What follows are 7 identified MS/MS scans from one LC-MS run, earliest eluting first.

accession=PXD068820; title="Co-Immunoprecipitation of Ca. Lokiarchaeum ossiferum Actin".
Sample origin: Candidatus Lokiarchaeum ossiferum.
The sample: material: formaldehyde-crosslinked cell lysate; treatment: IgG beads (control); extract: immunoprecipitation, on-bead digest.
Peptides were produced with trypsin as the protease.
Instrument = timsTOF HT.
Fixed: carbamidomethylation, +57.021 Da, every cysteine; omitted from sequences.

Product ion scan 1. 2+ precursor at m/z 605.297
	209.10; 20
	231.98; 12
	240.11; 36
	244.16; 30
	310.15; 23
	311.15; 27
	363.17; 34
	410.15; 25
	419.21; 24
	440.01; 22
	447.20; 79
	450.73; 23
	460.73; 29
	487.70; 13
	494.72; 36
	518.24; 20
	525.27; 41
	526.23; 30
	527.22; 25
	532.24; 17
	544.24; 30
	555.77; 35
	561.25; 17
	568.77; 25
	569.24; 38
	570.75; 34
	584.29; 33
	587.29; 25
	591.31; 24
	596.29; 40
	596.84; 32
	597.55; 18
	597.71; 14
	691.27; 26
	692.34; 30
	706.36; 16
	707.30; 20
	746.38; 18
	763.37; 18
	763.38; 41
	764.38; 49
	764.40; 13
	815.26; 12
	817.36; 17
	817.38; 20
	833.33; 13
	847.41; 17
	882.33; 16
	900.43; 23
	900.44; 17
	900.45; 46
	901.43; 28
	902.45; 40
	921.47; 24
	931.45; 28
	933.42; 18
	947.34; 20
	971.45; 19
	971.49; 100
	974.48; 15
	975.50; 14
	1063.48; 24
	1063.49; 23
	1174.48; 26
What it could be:
1. THAHATESIDK (prob. 99%)
Marked peaks:
	209.10; 20 [none]
	231.98; 12 [none]
	240.11; 36 [none]
	244.16; 30 [none]
	310.15; 23 [b3]
	311.15; 27 [none]
	363.17; 34 [none]
	410.15; 25 [none]
	419.21; 24 [a4]
	440.01; 22 [none]
	447.20; 79 [b4]
	450.73; 23 [y8^2]
	460.73; 29 [none]
	487.70; 13 [none]
	494.72; 36 [none]
	518.24; 20 [b5]
	525.27; 41 [none]
	526.23; 30 [none]
	527.22; 25 [none]
	532.24; 17 [b10^2]
	544.24; 30 [none]
	555.77; 35 [none]
	561.25; 17 [none]
	568.77; 25 [none]
	569.24; 38 [none]
	570.75; 34 [none]
	584.29; 33 [none]
	587.29; 25 [none]
	591.31; 24 [y5]
	596.29; 40 [prec-H2O^2]
	596.84; 32 [none]
	597.55; 18 [none]
	597.71; 14 [none]
	691.27; 26 [none]
	692.34; 30 [y6]
	706.36; 16 [none]
	707.30; 20 [none]
	746.38; 18 [none]
	763.37; 18 [none]
	763.38; 41 [y7]
	764.38; 49 [none]
	764.40; 13 [none]
	815.26; 12 [none]
	817.36; 17 [b8-H2O]
	817.38; 20 [none]
	833.33; 13 [none]
	847.41; 17 [none]
	882.33; 16 [none]
	900.43; 23 [none]
	900.44; 17 [y8]
	900.45; 46 [none]
	901.43; 28 [none]
	902.45; 40 [none]
	921.47; 24 [none]
	931.45; 28 [none]
	933.42; 18 [none]
	947.34; 20 [none]
	971.45; 19 [none]
	971.49; 100 [y9]
	974.48; 15 [none]
	975.50; 14 [none]
	1063.48; 24 [b10]
	1063.49; 23 [none]
	1174.48; 26 [none]

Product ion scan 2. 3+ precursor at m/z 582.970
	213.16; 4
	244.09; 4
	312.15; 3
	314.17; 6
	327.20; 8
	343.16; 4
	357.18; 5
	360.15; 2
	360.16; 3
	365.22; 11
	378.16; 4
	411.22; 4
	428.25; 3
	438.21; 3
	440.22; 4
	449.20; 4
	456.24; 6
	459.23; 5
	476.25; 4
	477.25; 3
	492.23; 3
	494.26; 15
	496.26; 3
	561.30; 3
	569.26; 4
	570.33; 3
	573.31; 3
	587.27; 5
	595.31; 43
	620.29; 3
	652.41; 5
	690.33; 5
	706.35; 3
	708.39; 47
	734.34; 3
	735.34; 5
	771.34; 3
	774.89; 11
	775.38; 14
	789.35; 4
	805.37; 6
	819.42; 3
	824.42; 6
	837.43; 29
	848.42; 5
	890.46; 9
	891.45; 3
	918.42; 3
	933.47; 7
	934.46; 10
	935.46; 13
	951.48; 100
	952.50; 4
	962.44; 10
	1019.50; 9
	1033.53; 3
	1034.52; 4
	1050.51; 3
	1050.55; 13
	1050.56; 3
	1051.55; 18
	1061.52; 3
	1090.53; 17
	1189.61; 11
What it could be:
1. VVDMIVAESLEEREK (prob. 99%)
Marked peaks:
	213.16; 4 [none]
	244.09; 4 [none]
	312.15; 3 [none]
	314.17; 6 [none]
	327.20; 8 [none]
	343.16; 4 [none]
	357.18; 5 [none]
	360.15; 2 [none]
	360.16; 3 [internal DMI]
	365.22; 11 [none]
	378.16; 4 [none]
	411.22; 4 [none]
	428.25; 3 [none]
	438.21; 3 [none]
	440.22; 4 [none]
	449.20; 4 [none]
	456.24; 6 [none]
	459.23; 5 [internal VDMI]
	476.25; 4 [none]
	477.25; 3 [none]
	492.23; 3 [none]
	494.26; 15 [none]
	496.26; 3 [none]
	561.30; 3 [y4]
	569.26; 4 [none]
	570.33; 3 [none]
	573.31; 3 [none]
	587.27; 5 [none]
	595.31; 43 [y10^2]
	620.29; 3 [none]
	652.41; 5 [none]
	690.33; 5 [y5]
	706.35; 3 [none]
	708.39; 47 [none]
	734.34; 3 [none]
	735.34; 5 [none]
	771.34; 3 [none]
	774.89; 11 [y13^2]
	775.38; 14 [none]
	789.35; 4 [none]
	805.37; 6 [none]
	819.42; 3 [none]
	824.42; 6 [y14^2]
	837.43; 29 [none]
	848.42; 5 [none]
	890.46; 9 [y7]
	891.45; 3 [none]
	918.42; 3 [none]
	933.47; 7 [none]
	934.46; 10 [none]
	935.46; 13 [none]
	951.48; 100 [none]
	952.50; 4 [none]
	962.44; 10 [none]
	1019.50; 9 [y8]
	1033.53; 3 [none]
	1034.52; 4 [none]
	1050.51; 3 [none]
	1050.55; 13 [none]
	1050.56; 3 [none]
	1051.55; 18 [none]
	1061.52; 3 [none]
	1090.53; 17 [y9]
	1189.61; 11 [y10]

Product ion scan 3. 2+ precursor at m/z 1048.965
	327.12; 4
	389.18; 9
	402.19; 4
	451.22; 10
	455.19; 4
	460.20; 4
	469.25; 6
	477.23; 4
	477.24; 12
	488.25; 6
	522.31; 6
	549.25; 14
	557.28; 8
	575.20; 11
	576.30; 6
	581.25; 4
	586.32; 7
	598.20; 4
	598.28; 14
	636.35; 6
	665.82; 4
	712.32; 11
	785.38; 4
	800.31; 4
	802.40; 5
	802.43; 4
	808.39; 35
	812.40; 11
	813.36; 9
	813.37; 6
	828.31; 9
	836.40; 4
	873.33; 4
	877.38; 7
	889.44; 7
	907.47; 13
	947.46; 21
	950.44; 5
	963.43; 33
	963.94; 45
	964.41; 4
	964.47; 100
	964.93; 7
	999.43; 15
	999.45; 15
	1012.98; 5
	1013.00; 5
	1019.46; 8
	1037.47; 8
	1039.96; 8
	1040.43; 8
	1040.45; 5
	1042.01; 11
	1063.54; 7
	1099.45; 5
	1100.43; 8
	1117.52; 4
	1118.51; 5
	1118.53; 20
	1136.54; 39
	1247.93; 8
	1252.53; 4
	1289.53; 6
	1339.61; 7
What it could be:
1. GNPTVECDMWVGDNTFVR (prob. 99%)
Marked peaks:
	327.12; 4 [none]
	389.18; 9 [none]
	402.19; 4 [none]
	451.22; 10 [b5-H2O]
	455.19; 4 [none]
	460.20; 4 [none]
	469.25; 6 [b5]
	477.23; 4 [none]
	477.24; 12 [none]
	488.25; 6 [none]
	522.31; 6 [y4]
	549.25; 14 [none]
	557.28; 8 [none]
	575.20; 11 [none]
	576.30; 6 [none]
	581.25; 4 [b6-NH3]
	586.32; 7 [none]
	598.20; 4 [none]
	598.28; 14 [b6]
	636.35; 6 [y5]
	665.82; 4 [none]
	712.32; 11 [none]
	785.38; 4 [none]
	800.31; 4 [none]
	802.40; 5 [none]
	802.43; 4 [none]
	808.39; 35 [y7]
	812.40; 11 [none]
	813.36; 9 [none]
	813.37; 6 [none]
	828.31; 9 [none]
	836.40; 4 [none]
	873.33; 4 [b8]
	877.38; 7 [none]
	889.44; 7 [y8-H2O]
	907.47; 13 [y8]
	947.46; 21 [none]
	950.44; 5 [none]
	963.43; 33 [y16^2]
	963.94; 45 [y16^2 isotope]
	964.41; 4 [none]
	964.47; 100 [none]
	964.93; 7 [none]
	999.43; 15 [none]
	999.45; 15 [none]
	1012.98; 5 [none]
	1013.00; 5 [none]
	1019.46; 8 [none]
	1037.47; 8 [none]
	1039.96; 8 [prec-H2O^2]
	1040.43; 8 [none]
	1040.45; 5 [prec-NH3^2]
	1042.01; 11 [none]
	1063.54; 7 [none]
	1099.45; 5 [none]
	1100.43; 8 [none]
	1117.52; 4 [none]
	1118.51; 5 [none]
	1118.53; 20 [none]
	1136.54; 39 [none]
	1247.93; 8 [none]
	1252.53; 4 [none]
	1289.53; 6 [b11]
	1339.61; 7 [y11]

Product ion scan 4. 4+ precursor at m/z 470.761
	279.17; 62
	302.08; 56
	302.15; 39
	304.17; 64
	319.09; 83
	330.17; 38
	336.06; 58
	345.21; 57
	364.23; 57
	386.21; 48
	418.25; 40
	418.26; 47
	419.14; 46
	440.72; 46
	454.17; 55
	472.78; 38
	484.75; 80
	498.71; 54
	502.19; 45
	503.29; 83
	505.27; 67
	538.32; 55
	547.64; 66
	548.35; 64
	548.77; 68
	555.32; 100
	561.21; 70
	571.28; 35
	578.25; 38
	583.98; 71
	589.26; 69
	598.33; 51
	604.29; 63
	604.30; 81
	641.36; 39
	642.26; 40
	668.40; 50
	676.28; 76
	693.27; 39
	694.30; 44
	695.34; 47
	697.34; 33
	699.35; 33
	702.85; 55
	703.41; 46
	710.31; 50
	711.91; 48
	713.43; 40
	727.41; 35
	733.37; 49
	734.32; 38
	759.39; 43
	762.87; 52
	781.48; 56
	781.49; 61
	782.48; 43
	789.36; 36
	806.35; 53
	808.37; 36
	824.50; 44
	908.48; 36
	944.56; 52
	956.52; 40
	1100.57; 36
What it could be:
1. LQTDHLDIYLLHALSK (prob. 90%)
Marked peaks:
	279.17; 62 [none]
	302.08; 56 [none]
	302.15; 39 [none]
	304.17; 64 [none]
	319.09; 83 [none]
	330.17; 38 [none]
	336.06; 58 [none]
	345.21; 57 [none]
	364.23; 57 [none]
	386.21; 48 [none]
	418.25; 40 [none]
	418.26; 47 [y4]
	419.14; 46 [none]
	440.72; 46 [none]
	454.17; 55 [none]
	472.78; 38 [y8^2]
	484.75; 80 [none]
	498.71; 54 [none]
	502.19; 45 [none]
	503.29; 83 [none]
	505.27; 67 [none]
	538.32; 55 [none]
	547.64; 66 [none]
	548.35; 64 [none]
	548.77; 68 [none]
	555.32; 100 [y5]
	561.21; 70 [none]
	571.28; 35 [none]
	578.25; 38 [none]
	583.98; 71 [none]
	589.26; 69 [none]
	598.33; 51 [none]
	604.29; 63 [none]
	604.30; 81 [none]
	641.36; 39 [none]
	642.26; 40 [none]
	668.40; 50 [none]
	676.28; 76 [none]
	693.27; 39 [none]
	694.30; 44 [none]
	695.34; 47 [none]
	697.34; 33 [none]
	699.35; 33 [none]
	702.85; 55 [none]
	703.41; 46 [none]
	710.31; 50 [none]
	711.91; 48 [y12^2]
	713.43; 40 [none]
	727.41; 35 [none]
	733.37; 49 [none]
	734.32; 38 [none]
	759.39; 43 [none]
	762.87; 52 [none]
	781.48; 56 [none]
	781.49; 61 [y7]
	782.48; 43 [none]
	789.36; 36 [none]
	806.35; 53 [none]
	808.37; 36 [none]
	824.50; 44 [none]
	908.48; 36 [none]
	944.56; 52 [y8]
	956.52; 40 [none]
	1100.57; 36 [none]

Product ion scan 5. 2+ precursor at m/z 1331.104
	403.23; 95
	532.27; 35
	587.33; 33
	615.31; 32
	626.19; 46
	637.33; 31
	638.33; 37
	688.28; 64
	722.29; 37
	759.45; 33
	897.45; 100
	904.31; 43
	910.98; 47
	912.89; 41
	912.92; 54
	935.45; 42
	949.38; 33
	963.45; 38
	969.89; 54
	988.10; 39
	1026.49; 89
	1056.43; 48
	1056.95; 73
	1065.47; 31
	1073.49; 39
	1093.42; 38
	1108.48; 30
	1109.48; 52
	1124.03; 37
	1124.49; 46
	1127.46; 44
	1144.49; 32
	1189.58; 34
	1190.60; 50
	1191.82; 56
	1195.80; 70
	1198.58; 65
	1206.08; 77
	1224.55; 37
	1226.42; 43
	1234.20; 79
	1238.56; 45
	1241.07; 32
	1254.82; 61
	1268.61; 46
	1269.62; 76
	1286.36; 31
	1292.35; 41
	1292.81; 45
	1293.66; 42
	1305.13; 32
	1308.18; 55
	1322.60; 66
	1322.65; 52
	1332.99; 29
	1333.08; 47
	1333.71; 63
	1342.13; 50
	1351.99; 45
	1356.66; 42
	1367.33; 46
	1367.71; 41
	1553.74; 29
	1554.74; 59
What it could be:
1. AAASSADNFMAAGEVEIEPYYAEVR (prob. 90%)
Marked peaks:
	403.23; 95 [y3]
	532.27; 35 [none]
	587.33; 33 [none]
	615.31; 32 [none]
	626.19; 46 [none]
	637.33; 31 [y5]
	638.33; 37 [none]
	688.28; 64 [b8]
	722.29; 37 [none]
	759.45; 33 [none]
	897.45; 100 [y7]
	904.31; 43 [none]
	910.98; 47 [none]
	912.89; 41 [none]
	912.92; 54 [none]
	935.45; 42 [none]
	949.38; 33 [b10-NH3]
	963.45; 38 [none]
	969.89; 54 [none]
	988.10; 39 [none]
	1026.49; 89 [y8]
	1056.43; 48 [none]
	1056.95; 73 [none]
	1065.47; 31 [none]
	1073.49; 39 [none]
	1093.42; 38 [none]
	1108.48; 30 [b12]
	1109.48; 52 [none]
	1124.03; 37 [none]
	1124.49; 46 [none]
	1127.46; 44 [none]
	1144.49; 32 [none]
	1189.58; 34 [none]
	1190.60; 50 [none]
	1191.82; 56 [none]
	1195.80; 70 [none]
	1198.58; 65 [none]
	1206.08; 77 [none]
	1224.55; 37 [y22^2]
	1226.42; 43 [none]
	1234.20; 79 [none]
	1238.56; 45 [none]
	1241.07; 32 [none]
	1254.82; 61 [none]
	1268.61; 46 [y10]
	1269.62; 76 [none]
	1286.36; 31 [none]
	1292.35; 41 [none]
	1292.81; 45 [none]
	1293.66; 42 [none]
	1305.13; 32 [none]
	1308.18; 55 [none]
	1322.60; 66 [prec-NH3^2]
	1322.65; 52 [none]
	1332.99; 29 [none]
	1333.08; 47 [none]
	1333.71; 63 [none]
	1342.13; 50 [none]
	1351.99; 45 [none]
	1356.66; 42 [none]
	1367.33; 46 [none]
	1367.71; 41 [y11]
	1553.74; 29 [y13]
	1554.74; 59 [none]

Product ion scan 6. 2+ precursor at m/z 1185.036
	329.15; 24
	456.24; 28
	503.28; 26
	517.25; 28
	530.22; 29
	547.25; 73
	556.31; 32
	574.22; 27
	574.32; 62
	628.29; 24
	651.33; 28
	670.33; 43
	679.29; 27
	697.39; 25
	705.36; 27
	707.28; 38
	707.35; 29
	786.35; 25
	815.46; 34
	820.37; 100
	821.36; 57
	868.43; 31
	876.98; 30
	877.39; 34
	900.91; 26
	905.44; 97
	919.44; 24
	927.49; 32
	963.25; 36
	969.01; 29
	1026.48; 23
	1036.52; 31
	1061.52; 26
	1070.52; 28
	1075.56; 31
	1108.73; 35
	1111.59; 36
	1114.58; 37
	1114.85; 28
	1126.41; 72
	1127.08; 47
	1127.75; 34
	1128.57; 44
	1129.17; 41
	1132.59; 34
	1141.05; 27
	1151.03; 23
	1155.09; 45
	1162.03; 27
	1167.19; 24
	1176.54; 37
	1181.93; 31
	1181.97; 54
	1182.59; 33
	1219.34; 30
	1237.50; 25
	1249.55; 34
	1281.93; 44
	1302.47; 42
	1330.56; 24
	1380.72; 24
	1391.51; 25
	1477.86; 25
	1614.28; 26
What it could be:
1. NDAFVCIGGGDMGAVAEMAGLGEK (prob. 90%)
Marked peaks:
	329.15; 24 [none]
	456.24; 28 [none]
	503.28; 26 [y5]
	517.25; 28 [none]
	530.22; 29 [b5-NH3]
	547.25; 73 [b5]
	556.31; 32 [y6-H2O]
	574.22; 27 [none]
	574.32; 62 [y6]
	628.29; 24 [none]
	651.33; 28 [none]
	670.33; 43 [none]
	679.29; 27 [a6]
	697.39; 25 [none]
	705.36; 27 [y7]
	707.28; 38 [b6]
	707.35; 29 [none]
	786.35; 25 [none]
	815.46; 34 [none]
	820.37; 100 [b7]
	821.36; 57 [none]
	868.43; 31 [none]
	876.98; 30 [none]
	877.39; 34 [b8]
	900.91; 26 [none]
	905.44; 97 [y9]
	919.44; 24 [none]
	927.49; 32 [none]
	963.25; 36 [none]
	969.01; 29 [none]
	1026.48; 23 [y21-NH3^2]
	1036.52; 31 [none]
	1061.52; 26 [none]
	1070.52; 28 [y22^2]
	1075.56; 31 [y11]
	1108.73; 35 [none]
	1111.59; 36 [none]
	1114.58; 37 [none]
	1114.85; 28 [none]
	1126.41; 72 [none]
	1127.08; 47 [none]
	1127.75; 34 [none]
	1128.57; 44 [none]
	1129.17; 41 [none]
	1132.59; 34 [y12]
	1141.05; 27 [none]
	1151.03; 23 [none]
	1155.09; 45 [none]
	1162.03; 27 [none]
	1167.19; 24 [none]
	1176.54; 37 [prec-NH3^2]
	1181.93; 31 [none]
	1181.97; 54 [none]
	1182.59; 33 [none]
	1219.34; 30 [none]
	1237.50; 25 [b12]
	1249.55; 34 [none]
	1281.93; 44 [none]
	1302.47; 42 [none]
	1330.56; 24 [none]
	1380.72; 24 [none]
	1391.51; 25 [none]
	1477.86; 25 [none]
	1614.28; 26 [none]

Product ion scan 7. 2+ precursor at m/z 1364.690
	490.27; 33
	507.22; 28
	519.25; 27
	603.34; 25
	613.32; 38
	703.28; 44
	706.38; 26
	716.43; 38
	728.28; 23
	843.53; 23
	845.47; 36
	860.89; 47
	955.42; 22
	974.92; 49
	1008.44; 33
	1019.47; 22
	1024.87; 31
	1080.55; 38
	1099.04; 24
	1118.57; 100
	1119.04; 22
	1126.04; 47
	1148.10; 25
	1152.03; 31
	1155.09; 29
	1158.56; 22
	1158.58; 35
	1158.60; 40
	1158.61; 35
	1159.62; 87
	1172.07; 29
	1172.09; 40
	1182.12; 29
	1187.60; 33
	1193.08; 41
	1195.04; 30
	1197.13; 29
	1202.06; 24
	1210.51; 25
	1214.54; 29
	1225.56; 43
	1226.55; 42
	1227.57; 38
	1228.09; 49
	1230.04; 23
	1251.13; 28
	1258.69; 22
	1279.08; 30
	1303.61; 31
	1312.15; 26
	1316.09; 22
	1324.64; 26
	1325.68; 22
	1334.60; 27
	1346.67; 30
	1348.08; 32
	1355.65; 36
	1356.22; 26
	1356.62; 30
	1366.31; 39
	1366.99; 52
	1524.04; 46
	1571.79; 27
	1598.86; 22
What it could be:
1. GYFITADSSTSLVEVPSEELISIDR (prob. 90%)
Marked peaks:
	490.27; 33 [y4]
	507.22; 28 [none]
	519.25; 27 [none]
	603.34; 25 [y5]
	613.32; 38 [none]
	703.28; 44 [none]
	706.38; 26 [none]
	716.43; 38 [y6]
	728.28; 23 [none]
	843.53; 23 [none]
	845.47; 36 [y7]
	860.89; 47 [none]
	955.42; 22 [none]
	974.92; 49 [none]
	1008.44; 33 [none]
	1019.47; 22 [none]
	1024.87; 31 [none]
	1080.55; 38 [none]
	1099.04; 24 [none]
	1118.57; 100 [none]
	1119.04; 22 [none]
	1126.04; 47 [none]
	1148.10; 25 [none]
	1152.03; 31 [none]
	1155.09; 29 [none]
	1158.56; 22 [none]
	1158.58; 35 [none]
	1158.60; 40 [y10]
	1158.61; 35 [none]
	1159.62; 87 [none]
	1172.07; 29 [none]
	1172.09; 40 [y22-H2O^2]
	1182.12; 29 [none]
	1187.60; 33 [none]
	1193.08; 41 [none]
	1195.04; 30 [none]
	1197.13; 29 [none]
	1202.06; 24 [none]
	1210.51; 25 [none]
	1214.54; 29 [none]
	1225.56; 43 [b12-H2O]
	1226.55; 42 [none]
	1227.57; 38 [none]
	1228.09; 49 [none]
	1230.04; 23 [none]
	1251.13; 28 [none]
	1258.69; 22 [none]
	1279.08; 30 [none]
	1303.61; 31 [none]
	1312.15; 26 [none]
	1316.09; 22 [none]
	1324.64; 26 [b13-H2O]
	1325.68; 22 [none]
	1334.60; 27 [none]
	1346.67; 30 [none]
	1348.08; 32 [none]
	1355.65; 36 [none]
	1356.22; 26 [none]
	1356.62; 30 [none]
	1366.31; 39 [none]
	1366.99; 52 [none]
	1524.04; 46 [none]
	1571.79; 27 [none]
	1598.86; 22 [y14]